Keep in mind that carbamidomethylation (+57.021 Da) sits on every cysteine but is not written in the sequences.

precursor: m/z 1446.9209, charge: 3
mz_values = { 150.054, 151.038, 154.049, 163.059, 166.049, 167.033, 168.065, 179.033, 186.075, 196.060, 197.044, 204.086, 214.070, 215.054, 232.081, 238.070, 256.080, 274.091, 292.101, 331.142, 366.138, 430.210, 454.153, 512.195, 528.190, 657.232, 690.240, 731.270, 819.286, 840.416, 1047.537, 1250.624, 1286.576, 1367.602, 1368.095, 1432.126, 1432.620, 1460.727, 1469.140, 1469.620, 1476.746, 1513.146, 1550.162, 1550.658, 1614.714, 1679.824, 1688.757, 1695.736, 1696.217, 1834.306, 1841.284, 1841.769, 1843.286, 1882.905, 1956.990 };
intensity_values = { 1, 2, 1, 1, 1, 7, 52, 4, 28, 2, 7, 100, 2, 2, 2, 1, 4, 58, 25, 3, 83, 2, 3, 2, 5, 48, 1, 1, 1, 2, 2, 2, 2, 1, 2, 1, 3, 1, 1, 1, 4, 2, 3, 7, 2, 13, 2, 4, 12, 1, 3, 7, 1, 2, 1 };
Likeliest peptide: none found

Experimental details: Enzyme: trypsin. The fragmentation method was HCD.